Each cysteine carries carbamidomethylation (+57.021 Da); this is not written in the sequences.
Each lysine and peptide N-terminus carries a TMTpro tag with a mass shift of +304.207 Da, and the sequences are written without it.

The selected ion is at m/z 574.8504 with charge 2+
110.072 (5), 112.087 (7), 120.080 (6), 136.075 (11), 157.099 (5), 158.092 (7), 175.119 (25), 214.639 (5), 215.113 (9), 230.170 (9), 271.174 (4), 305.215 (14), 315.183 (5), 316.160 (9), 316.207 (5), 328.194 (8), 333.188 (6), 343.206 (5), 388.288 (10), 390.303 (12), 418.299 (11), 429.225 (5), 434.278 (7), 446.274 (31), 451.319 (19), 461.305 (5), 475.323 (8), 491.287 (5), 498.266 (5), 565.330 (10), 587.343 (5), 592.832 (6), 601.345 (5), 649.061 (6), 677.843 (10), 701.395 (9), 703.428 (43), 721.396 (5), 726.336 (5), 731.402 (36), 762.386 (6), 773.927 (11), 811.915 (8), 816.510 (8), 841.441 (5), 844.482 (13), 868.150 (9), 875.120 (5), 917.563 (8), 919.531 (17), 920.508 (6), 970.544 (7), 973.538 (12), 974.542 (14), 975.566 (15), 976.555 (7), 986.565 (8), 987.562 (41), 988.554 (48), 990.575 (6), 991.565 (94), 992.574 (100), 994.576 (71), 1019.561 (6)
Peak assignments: 112.087 [imm(R-NH3)], 158.092 [y1-NH3], 175.119 [y1], 214.639 [y4-H2O 2+], 215.113 [y2-NH3], 305.215 [cleaved tag], 315.183 [y3-H2O], 316.160 [y3-NH3], 333.188 [y3], 390.303 [a1], 418.299 [b1], 446.274 [y4], 475.323 [b2], 703.428 [b4], 731.402 [y7], 816.510 [b5], 917.563 [b6]
Best hit: IGVELTGR
Probability: 99%
Not ruled out: nothing close
Modified residues: only the fixed ones | Formula: C44[13C]7H90N12[15N]2O15 | Matched intensity: 26% | Backbone bonds with an ion: 6 of 7 | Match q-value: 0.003 | From protein: Apolipoprotein B-100 (APOB, P04114) | Residues: 2005-2012 | Species: Homo sapiens | Residues whose order the peaks leave open: V3-E4

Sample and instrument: The specimen is from Homo sapiens. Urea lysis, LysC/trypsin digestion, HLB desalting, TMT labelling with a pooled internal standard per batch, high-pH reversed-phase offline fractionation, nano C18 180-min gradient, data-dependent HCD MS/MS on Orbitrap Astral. Recorded for this sample: run type: fraction series; material: spinal cord tissue; extract: high-pH reversed-phase peptide fraction; fraction: 87. The protease here was trypsin. These are HCD spectra acquired on Orbitrap Astral.